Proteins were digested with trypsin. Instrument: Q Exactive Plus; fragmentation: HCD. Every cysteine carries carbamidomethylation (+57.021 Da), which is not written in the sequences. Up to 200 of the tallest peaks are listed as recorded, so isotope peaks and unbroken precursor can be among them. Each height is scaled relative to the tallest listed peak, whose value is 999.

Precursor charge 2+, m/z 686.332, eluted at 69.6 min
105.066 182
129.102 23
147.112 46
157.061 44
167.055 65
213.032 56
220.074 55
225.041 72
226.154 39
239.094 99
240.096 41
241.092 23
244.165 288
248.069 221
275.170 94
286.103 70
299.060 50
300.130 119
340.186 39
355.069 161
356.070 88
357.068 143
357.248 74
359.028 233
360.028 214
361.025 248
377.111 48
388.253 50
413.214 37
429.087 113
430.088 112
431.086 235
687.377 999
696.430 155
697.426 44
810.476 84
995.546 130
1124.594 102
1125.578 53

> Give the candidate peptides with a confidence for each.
{"SCEGQNPELLPK": 0.99}

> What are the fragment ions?
y1 at 147.112 | y2 at 244.165 | y3 at 357.248 | y6 at 696.430 | y7 at 810.476 | y9 at 995.546 | y10 at 1124.594 | b2 at 248.069 | b3 at 377.111 | y1-H2O at 129.102 | y2-H2O at 226.154 | a2 at 220.074 | internal-GQN at 300.130 | internal-PEL at 340.186

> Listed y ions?
y1, y2, y3, y6, y7, y9 and y10.